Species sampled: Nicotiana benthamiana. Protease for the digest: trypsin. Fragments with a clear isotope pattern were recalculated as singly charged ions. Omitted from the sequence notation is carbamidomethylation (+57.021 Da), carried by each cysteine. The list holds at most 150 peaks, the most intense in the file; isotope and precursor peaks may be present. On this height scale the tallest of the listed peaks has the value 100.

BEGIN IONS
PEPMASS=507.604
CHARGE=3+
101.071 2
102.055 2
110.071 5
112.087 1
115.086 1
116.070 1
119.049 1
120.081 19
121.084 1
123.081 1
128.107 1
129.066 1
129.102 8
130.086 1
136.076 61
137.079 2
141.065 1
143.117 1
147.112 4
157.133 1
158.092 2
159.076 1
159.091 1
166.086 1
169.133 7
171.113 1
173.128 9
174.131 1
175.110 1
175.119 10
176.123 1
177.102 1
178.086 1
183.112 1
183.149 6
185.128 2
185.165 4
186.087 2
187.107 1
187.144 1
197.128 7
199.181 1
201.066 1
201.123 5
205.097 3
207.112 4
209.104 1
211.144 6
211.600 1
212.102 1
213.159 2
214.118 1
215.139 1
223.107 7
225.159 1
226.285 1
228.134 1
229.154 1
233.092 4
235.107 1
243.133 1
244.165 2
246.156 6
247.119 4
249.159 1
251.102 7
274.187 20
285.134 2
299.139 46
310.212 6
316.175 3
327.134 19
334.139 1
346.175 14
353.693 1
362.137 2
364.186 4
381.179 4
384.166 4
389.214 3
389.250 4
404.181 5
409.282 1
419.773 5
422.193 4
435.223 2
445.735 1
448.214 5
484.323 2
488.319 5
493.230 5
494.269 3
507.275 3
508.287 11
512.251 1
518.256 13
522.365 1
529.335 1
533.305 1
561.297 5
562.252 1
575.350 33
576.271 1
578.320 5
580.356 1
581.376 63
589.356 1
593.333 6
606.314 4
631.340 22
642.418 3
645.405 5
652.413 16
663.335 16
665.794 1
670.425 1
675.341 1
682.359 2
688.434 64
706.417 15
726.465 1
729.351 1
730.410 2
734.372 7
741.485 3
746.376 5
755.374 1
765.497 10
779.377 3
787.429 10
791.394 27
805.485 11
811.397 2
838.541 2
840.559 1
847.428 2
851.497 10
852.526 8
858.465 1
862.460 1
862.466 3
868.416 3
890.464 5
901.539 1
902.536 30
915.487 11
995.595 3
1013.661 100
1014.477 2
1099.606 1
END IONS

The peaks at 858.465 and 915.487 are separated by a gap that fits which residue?
Subtraction gives 57.022, which matches the residue mass of glycine (G) (57.021).

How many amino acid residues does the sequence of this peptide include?
The peptide is 14 residues long.

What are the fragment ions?
175.119 (y(1)+ +R); 274.187 (y(2)+ +V); 389.214 (y(3)+ +D); 518.256 (y(4)+ +E); 631.340 (y(5)+ +I); 316.175 (y(5)++); 730.410 (y(6)+ +V); 787.429 (y(7)+ +G); 858.465 (y(8)+ +A); 915.487 (y(9)+ +G); 1099.606 (y(11)+ +AL); 285.134 (b(2)+ +HF); 422.193 (b(3)+ +H); 211.600 (b(3)++); 493.230 (b(4)+ +A); 247.119 (b(4)++); 606.314 (b(5)+ +L); 663.335 (b(6)+ +G); 734.372 (b(7)+ +A); 791.394 (b(8)+ +G); 890.464 (b(9)+ +V); 445.735 (b(9)++); 158.092 (y(1)-NH3+); 404.181 (b(3)-H2O+); 578.320 (a(5)+); 862.466 (a(9)+); 186.087 (internal GAG); 228.134 (internal AGV); 102.055 (imm. E); 110.071 (imm. H); 112.087 (imm. R-NH3); 120.081 (imm. F); 121.084 (imm. F iso1); 176.123 (y(1)+ iso1)

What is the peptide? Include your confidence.
HFHALGAGVIEDVR [near certain, 99%]

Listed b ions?
b2, b3, b4, b5, b6, b7, b8 and b9.

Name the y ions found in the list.
y1, y2, y3, y4, y5, y6, y7, y8, y9 and y11.